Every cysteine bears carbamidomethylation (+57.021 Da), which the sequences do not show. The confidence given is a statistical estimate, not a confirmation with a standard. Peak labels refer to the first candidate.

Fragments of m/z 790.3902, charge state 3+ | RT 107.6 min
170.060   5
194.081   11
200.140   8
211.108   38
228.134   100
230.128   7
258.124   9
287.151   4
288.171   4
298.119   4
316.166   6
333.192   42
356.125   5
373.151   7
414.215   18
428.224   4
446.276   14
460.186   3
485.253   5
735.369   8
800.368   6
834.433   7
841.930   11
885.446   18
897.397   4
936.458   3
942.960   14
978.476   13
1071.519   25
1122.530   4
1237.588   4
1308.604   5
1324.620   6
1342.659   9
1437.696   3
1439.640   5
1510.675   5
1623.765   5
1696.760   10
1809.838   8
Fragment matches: 200.140 = a2 | 211.108 = b2-NH3 | 228.134 = b2 | 230.128 = int. WA-CO | 258.124 = int. WA | 316.166 = y2-NH3 | 333.192 = y2 | 373.151 = int. WAD | 414.215 = b3 | 428.224 = int. SPSR | 446.276 = y3 | 460.186 = int. WADS | 485.253 = b4 | 735.369 = y6 | 834.433 = y7 | 841.930 = y15²⁺ | 885.446 = y16²⁺ | 942.960 = y17²⁺ | 978.476 = y18²⁺ | 1071.519 = y19²⁺ | 1342.659 = y12
Putative peptide: VQWADSPSRPPAQDVSSDIWK
Confidence: very strong, 99%
Modifications: none | Calculated monoisotopic mass: 2368.1448 Da | Source protein: Potassium voltage-gated channel, putative (LtaPh_1915600, A0A640KG64) | Location: 280-300 | Protein's organism: Leishmania tarentolae | Precursor neutral mass: 2368.149 Da | Stretches of unproven order: V1-Q2, P7-R9, P10-D14, S16-D18, W20-K21

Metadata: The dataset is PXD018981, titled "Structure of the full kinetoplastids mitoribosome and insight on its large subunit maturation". The study's record names Leishmania tarentolae and Trypanosoma cruzi cruzi. Proteolysis was carried out with trypsin. Instrument = Q Exactive; fragmentation = HCD.